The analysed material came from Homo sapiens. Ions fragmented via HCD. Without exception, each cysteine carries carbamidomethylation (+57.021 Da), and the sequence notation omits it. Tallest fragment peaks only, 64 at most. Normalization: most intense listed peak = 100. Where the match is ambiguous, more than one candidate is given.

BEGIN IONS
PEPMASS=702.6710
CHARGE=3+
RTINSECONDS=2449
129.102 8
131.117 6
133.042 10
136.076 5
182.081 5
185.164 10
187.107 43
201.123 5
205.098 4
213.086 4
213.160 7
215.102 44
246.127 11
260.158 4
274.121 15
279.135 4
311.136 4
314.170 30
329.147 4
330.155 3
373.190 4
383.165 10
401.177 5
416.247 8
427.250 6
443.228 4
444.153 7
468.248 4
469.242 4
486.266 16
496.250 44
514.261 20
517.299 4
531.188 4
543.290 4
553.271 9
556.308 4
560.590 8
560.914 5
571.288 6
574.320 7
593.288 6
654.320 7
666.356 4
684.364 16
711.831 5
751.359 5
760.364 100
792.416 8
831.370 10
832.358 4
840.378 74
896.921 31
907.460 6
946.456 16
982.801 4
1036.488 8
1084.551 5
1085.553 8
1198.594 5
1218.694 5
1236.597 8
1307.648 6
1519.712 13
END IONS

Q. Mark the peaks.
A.
182.081 → y1
279.135 → y2
593.288 → y5
792.416 → y7
907.460 → y8
1036.488 → y9
1236.597 → y11
1307.648 → y12
654.320 → y12²⁺
711.831 → y13²⁺
1519.712 → y14
760.364 → y14²⁺
840.378 → y15²⁺
896.921 → y16²⁺
946.456 → y17²⁺
215.102 → b2
314.170 → b3
427.250 → b4
751.359 → y14-H2O²⁺
831.370 → y15-H2O²⁺
187.107 → a2
185.164 → int. VI-CO
201.123 → int. SL
213.086 → int. PD
213.160 → int. VI
246.127 → int. IC-CO
274.121 → int. IC
373.190 → int. VIC
444.153 → int. CPDA
133.042 → imm C(cam)
136.076 → imm Y

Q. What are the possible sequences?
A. DVVICPDASLEDAKKEGPY, probability 99%

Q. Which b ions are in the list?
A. b2, b3 and b4.

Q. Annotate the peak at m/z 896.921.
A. m/z 896.921 is assigned as y16²⁺, that is, the last 16 residues (ICPDASLEDAKKEGPY), charge 2+.

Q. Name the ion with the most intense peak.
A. That's y14²⁺ at m/z 760.364, in other words the last 14 residues (PDASLEDAKKEGPY), charge 2+.

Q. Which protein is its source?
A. Parkinson disease protein 7 (PARK7, Q99497), residues 49 to 67.